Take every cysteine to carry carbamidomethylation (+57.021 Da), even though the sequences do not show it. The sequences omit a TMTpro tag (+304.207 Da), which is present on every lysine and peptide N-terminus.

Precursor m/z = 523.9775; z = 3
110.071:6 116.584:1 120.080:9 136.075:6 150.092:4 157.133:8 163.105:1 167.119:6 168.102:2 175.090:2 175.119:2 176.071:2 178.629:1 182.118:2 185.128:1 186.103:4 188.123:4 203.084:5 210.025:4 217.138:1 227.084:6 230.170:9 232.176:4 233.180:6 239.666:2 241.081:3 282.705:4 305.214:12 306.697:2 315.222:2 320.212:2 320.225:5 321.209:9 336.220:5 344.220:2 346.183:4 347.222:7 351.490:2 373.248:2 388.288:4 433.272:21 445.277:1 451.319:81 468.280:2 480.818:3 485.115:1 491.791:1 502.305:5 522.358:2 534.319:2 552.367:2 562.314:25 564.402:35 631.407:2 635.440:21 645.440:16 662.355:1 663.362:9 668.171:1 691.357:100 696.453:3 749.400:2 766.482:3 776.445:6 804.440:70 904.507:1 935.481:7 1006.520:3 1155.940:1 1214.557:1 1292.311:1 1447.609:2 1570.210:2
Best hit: QEELMALK
Estimated confidence: confident, 99%
Modifications: only the fixed ones; Mass error: +0.9 ppm; Matched intensity: 69%; Bonds covered: 7 of 7; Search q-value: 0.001; Taxon: Homo sapiens; Measured neutral mass: 1568.911 Da
Assigned peaks: int(AL-CO) at 157.133, int(MA-CO) at 175.090, int(AL) at 185.128, int(MA) at 203.084, y2++ at 282.705, whole tag at 305.214, b1 at 433.272, y1 at 451.319, a2 at 534.319, b2 at 562.314, y2 at 564.402, y3 at 635.440, a3 at 663.362, b3 at 691.357, y4 at 766.482, a4 at 776.445, b4 at 804.440, b5 at 935.481, b6 at 1006.520

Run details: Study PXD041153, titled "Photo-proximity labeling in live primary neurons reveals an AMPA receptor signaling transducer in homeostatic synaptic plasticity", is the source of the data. Sample species: Rattus norvegicus. Experimental condition: material: primary neurons. The proteins had been digested by trypsin. Mass spectrometer used: Orbitrap Exploris 480. The software merged each recognised isotope cluster into one peak at charge 1.